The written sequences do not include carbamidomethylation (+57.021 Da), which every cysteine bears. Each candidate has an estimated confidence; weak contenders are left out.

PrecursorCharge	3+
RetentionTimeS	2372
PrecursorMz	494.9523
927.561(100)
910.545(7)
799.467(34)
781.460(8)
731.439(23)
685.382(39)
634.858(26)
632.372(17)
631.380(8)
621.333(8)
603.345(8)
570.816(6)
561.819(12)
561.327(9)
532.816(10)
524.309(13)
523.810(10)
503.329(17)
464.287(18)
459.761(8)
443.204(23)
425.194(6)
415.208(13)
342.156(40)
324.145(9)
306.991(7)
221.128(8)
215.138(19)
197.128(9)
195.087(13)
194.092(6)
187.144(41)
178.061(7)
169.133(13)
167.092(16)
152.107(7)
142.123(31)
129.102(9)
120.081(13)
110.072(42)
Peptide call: ITFGHPVVESLRK
Match confidence: 0.99
Could also be: none in contention
Elemental formula: C68H111N19O18 | Calculated mass: 1481.8354 Da | Error: -0.3 ppm | Explained intensity: 69% | Bonds covered: 8 of 12 | Stretches of unproven order: P6-V7, S10-K13
Peak annotations: y8 (927.56), immonium H (110.07), a2 (187.14), internal FGH (342.16), y12^2 (685.38), y11^2 (634.86), y6 (731.44), internal TFGH (443.20), b2 (215.14), y8^2 (464.29), y4 (503.33), y5 (632.37), internal GH-28 (167.09), immonium F (120.08), internal GH (195.09), y9^2 (532.82), y9-18^2 (523.81), y10^2 (561.33), y1-18 (129.10), b2-18 (197.13)

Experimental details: The analysed material came from Homo sapiens. The experiment used HCD for fragmentation.